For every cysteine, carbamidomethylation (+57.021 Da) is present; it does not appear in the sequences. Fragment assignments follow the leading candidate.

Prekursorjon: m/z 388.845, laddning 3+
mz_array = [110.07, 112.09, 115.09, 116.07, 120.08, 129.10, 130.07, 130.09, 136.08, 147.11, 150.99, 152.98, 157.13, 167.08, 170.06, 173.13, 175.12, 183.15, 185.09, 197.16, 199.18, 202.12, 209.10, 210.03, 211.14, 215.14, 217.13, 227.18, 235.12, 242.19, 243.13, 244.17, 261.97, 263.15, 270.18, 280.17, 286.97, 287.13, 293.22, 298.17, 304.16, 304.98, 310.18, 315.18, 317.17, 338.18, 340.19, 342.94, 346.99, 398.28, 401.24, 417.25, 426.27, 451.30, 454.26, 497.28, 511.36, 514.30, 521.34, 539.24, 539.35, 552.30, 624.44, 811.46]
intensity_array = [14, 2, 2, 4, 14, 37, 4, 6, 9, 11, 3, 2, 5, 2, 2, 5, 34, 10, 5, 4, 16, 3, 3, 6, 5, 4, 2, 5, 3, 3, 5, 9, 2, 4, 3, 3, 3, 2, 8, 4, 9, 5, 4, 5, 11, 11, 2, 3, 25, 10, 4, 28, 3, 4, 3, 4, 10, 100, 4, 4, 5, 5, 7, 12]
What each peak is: 175.12 is y1 +R | 338.18 is y2 +Y | 539.24 is y8++ | 185.09 is b2 +SP | 167.08 is b2-H2O | 110.07 is immonium H | 112.09 is immonium R-NH3 | 120.08 is immonium F | 136.08 is immonium Y
Leading candidate: SPHFDGWYR
ID confidence: 95%
Chemical formula: C55H69N15O14; Calculated monoisotopic mass: 1163.5148 Da; Matched intensity: 17%; Backbone bonds with an ion: 4 of 8; From protein: Protein DENND6B (Dennd6b, Q9D9V7); Precursor neutral mass: 1163.513 Da; Order not fixed by the main ion series: H3-W7
Probable co-eluting peptide: ILKPSIPLER [z=3] - 227.18 is b2 | 304.16 is y2 | 417.25 is y3 | 514.30 is y4 | 539.35 is b5 | 811.46 is y7

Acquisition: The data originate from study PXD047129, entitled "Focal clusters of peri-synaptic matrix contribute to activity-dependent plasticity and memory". The sample was obtained from Mus musculus. Enzyme: trypsin. Spectrometer: Q Exactive HF.